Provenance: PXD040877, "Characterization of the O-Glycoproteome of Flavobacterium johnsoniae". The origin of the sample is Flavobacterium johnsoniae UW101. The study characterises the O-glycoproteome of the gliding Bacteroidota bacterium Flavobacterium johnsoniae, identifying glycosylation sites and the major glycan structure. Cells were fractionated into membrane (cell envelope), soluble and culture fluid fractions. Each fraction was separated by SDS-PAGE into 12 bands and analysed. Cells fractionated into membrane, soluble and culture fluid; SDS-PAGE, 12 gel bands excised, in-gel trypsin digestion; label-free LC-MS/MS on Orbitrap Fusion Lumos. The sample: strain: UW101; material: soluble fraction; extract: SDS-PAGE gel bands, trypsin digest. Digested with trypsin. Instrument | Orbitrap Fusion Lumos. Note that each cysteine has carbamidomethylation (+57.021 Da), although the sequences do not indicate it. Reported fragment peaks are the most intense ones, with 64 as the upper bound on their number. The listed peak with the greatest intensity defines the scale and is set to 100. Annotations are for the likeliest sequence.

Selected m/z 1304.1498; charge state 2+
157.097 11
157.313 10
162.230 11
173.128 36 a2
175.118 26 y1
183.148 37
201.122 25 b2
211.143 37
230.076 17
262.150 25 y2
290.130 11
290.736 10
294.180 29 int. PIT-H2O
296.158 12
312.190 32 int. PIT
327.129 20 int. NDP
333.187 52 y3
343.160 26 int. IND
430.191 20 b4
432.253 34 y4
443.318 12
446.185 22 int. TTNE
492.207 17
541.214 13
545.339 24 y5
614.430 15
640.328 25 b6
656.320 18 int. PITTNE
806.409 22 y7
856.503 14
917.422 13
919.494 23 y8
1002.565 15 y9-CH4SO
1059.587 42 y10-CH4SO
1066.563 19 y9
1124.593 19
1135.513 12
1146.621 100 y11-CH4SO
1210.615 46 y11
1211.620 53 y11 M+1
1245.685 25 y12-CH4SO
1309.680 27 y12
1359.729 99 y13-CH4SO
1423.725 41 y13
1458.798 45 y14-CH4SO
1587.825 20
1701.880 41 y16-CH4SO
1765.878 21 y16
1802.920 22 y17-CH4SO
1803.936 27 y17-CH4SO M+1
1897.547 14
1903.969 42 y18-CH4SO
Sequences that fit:
1. SINDPITTNEVNVSGFLNM[Oxidation]LVASR (confidence 0.99)
Modified residues: oxidation on M19 | Elemental formula: C111H183N31O39S | Precursor error: -6.1 ppm | Share of listed intensity explained: 79% | Bond coverage: 15 of 23 | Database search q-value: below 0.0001 | Organism: Flavobacterium johnsoniae | Neutral mass: 2606.285 Da | Residues the ladder does not order: S1-I2, N3-D4, P5-I6, N9-V11, S14-G15, N18-M19